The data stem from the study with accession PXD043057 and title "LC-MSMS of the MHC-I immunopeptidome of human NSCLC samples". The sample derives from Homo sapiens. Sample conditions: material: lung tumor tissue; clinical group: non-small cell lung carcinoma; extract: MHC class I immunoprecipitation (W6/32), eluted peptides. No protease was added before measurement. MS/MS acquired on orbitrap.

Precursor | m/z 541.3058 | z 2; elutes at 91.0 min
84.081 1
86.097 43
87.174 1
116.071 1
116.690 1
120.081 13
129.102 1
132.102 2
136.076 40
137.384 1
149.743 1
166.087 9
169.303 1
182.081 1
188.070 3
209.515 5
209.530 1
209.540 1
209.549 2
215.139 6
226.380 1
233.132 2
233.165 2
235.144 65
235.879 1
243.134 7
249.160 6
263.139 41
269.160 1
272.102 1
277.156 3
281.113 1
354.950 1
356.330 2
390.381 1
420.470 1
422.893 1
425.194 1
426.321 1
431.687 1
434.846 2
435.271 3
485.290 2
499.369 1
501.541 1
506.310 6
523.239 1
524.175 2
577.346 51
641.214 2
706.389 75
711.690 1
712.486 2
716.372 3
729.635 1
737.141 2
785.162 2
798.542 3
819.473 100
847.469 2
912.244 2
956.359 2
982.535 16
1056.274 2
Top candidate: VYIEAAIRF
How sure: high
Modifications: none
Molecular formula: C52H80N12O13
Theoretical neutral mass: 1080.5968 Da
Error: +0.2 ppm
Matched intensity: 86%
Protein match: Macoilin (MACO1, Q8N5G2)
Protein positions: 132-140
Species: Homo sapiens
Precursor neutral mass: 1080.597 Da
Stretches of unproven order: I7-R8
Matched peaks: y1 +F 166.087; y3 +IR 435.271; y4 +A 506.310; y5 +A 577.346; y6 +E 706.389; y7 +I 819.473; y8 +Y 982.535; b2 +VY 263.139; a2 235.144; internal IE-CO 215.139; internal IE 243.134; internal YI-CO 249.160; internal YI 277.156; L/I immonium 86.097; F immonium 120.081; Y immonium 136.076